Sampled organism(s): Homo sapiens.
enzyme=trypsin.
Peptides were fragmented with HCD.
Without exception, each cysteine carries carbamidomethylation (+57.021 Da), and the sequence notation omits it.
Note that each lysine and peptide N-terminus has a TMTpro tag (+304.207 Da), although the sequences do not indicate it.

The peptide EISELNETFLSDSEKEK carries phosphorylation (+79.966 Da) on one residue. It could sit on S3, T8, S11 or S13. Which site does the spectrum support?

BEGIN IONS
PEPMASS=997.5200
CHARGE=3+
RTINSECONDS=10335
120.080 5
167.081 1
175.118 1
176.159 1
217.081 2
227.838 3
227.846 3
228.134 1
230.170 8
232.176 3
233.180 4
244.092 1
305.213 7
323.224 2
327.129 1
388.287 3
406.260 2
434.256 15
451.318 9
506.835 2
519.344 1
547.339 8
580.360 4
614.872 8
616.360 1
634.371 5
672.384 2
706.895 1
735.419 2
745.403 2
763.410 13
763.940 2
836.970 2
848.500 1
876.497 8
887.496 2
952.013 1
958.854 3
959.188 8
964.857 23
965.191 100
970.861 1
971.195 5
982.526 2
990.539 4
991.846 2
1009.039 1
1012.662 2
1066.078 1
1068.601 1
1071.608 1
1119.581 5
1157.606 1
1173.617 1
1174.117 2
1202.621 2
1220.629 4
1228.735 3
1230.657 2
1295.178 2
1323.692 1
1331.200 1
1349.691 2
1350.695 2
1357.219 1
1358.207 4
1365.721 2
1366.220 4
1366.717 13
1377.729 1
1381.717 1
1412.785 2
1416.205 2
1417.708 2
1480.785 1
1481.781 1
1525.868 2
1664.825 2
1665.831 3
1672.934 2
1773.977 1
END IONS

When tested against y5++ at 614.872, y6++ at 672.384 and y5 at 1228.735, the placement at S11 holds and the placement at S13 does not. The ion evidence from b8 at 1220.629 and b10 at 1480.785 matches a modified S11 and not a modification on T8. Compatible with b3 at 634.371, b4 at 763.410 and b5 at 876.497: S11. Not compatible: S3. Site = S11; peptide = EISELNETFLS(+79.97)DSEKEK.

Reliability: almost certain, 99%
Peak identities: imm(F) 120.080; SE internal 217.081; LN internal 228.134; NE internal 244.092; whole tag 305.213; a1 406.260; b1 434.256; y1 451.318; y3++ 506.835; a2 519.344; b2 547.339; y2 580.360; y5++ 614.872; b3-H2O 616.360; b3 634.371; y6++ 672.384; y7-H3PO4++ 706.895; a4 735.419; b4-H2O 745.403; b4 763.410; y9-H3PO4++ 836.970; a5 848.500; b5 876.497; y10-H3PO4++ 887.496; y11-H3PO4++ 952.013; p-H3PO4+++ 964.857; b6 990.539; p-NH3+++ 991.846; y12-H3PO4++ 1009.039; y3 1012.662; b7 1119.581; y15-H3PO4++ 1173.617; y15-H3PO4++ isotope 1174.117; b8-H2O 1202.621; b8 1220.629; y5 1228.735; b9-H2O 1349.691; b9-H2O isotope 1350.695; y7-H3PO4 1412.785; b10 1480.785; b10 isotope 1481.781; y8-H3PO4 1525.868; b12-H3PO4 1664.825; b12-H3PO4 isotope 1665.831; y9-H3PO4 1672.934; y10-H3PO4 1773.977